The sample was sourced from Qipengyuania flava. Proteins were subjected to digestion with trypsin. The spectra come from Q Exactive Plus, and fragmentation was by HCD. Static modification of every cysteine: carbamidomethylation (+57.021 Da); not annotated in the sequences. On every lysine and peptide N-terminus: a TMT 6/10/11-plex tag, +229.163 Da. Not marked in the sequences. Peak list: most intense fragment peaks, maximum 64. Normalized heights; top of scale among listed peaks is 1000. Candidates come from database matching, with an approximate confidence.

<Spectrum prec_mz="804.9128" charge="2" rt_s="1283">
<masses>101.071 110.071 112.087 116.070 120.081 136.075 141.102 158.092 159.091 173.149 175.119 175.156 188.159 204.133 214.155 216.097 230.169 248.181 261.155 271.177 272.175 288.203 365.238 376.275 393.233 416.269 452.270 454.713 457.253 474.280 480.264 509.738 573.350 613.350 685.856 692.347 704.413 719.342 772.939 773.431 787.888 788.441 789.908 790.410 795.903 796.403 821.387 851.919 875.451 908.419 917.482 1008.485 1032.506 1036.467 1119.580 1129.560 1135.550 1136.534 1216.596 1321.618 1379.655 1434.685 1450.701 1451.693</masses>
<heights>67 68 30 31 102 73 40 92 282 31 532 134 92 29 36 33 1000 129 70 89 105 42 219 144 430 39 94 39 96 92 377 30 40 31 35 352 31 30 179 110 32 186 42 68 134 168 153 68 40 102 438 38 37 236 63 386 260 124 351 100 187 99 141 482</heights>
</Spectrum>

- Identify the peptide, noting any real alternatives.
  {"YSPDESQVWIR": "secure, 99%"}

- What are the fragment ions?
  101.071: imm Q; 112.087: imm R-17; 136.075: imm Y; 158.092: y1-17; 159.091: imm W; 175.119: y1; 216.097: internal SQ; 230.169: intact tag; 271.177: y2-17; 288.203: y2; 365.238: a1; 393.233: b1; 452.270: a2; 457.253: y3-17; 474.280: y3; 480.264: b2; 573.350: y4; 692.347: b4; 788.441: y6; 795.903: precursor-18^2; 796.403: precursor-17^2; 821.387: b5; 908.419: b6; 917.482: y7; 1008.485: a7; 1032.506: y8; 1036.467: b7; 1129.560: y9; 1135.550: b8; 1216.596: y10; 1321.618: b9